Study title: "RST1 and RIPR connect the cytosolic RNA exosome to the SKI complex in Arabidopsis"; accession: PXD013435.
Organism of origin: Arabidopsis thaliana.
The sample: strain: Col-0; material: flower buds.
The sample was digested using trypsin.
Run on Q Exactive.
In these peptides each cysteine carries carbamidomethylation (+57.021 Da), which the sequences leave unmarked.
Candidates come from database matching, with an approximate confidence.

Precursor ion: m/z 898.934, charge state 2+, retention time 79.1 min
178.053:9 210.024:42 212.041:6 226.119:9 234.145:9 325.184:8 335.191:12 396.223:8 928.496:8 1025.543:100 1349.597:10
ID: SGRSEWQSSCAILTSK (prob. 0.60)
Assignments:
ion	m/z
y2	234.145
y3	335.191
b12	1349.597